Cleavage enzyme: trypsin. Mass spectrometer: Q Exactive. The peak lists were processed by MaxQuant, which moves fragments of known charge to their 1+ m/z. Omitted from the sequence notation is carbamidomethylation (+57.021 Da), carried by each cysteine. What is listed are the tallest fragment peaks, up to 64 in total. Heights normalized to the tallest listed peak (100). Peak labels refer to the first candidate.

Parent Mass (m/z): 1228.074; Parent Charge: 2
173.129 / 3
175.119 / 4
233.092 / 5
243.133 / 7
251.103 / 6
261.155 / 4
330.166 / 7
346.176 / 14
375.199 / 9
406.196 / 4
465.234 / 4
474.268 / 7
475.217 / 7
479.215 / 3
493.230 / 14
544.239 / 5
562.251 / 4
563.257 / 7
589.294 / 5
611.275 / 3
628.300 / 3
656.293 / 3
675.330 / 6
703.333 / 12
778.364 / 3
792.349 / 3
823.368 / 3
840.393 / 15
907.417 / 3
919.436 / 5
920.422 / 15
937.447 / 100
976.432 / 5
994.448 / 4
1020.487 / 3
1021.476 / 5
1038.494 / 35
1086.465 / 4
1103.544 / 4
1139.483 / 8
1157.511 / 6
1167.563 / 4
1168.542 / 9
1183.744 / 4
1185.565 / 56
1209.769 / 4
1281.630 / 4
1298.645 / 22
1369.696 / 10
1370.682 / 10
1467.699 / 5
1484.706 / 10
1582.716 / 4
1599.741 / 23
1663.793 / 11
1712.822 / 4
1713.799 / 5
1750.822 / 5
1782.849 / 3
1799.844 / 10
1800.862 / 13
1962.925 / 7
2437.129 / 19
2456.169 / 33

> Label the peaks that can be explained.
{"233.092": "b2-H2O", "243.133": "int. LE", "251.103": "b2", "261.155": "y2", "330.166": "int. SLE", "346.176": "b3-H2O", "375.199": "y3", "406.196": "int. LEY", "465.234": "a4", "474.268": "y4", "475.217": "b4-H2O", "479.215": "int. YSLD", "493.230": "b4", "563.257": "int. PHNDV", "589.294": "y5", "628.300": "a5", "656.293": "b5", "703.333": "y6", "823.368": "y7-NH3", "840.393": "y7", "919.436": "y8-H2O", "920.422": "y8-NH3", "937.447": "y8", "1020.487": "y9-H2O", "1021.476": "y9-NH3", "1038.494": "y9", "1086.465": "b9", "1139.483": "b10-H2O", "1157.511": "b10", "1167.563": "y10-H2O", "1168.542": "y10-NH3", "1185.565": "y10", "1281.630": "y11-NH3", "1298.645": "y11", "1369.696": "y12", "1467.699": "y13-NH3", "1484.706": "y13", "1582.716": "y14-NH3", "1599.741": "y14", "1712.822": "y15", "1782.849": "y16-NH3", "1799.844": "y16", "1800.862": "y16 isotope", "1962.925": "y17"}

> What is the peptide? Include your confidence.
YSLEYSLDDAIFTPHNDVNNK
Confidence in the match: 99%

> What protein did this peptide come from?
Uncharacterized protein (NEMVEDRAFT_v1g247592, A7SV43), residues 412 to 432 (shared; other genes: 1).

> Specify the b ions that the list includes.
b2, b4, b5, b9 and b10.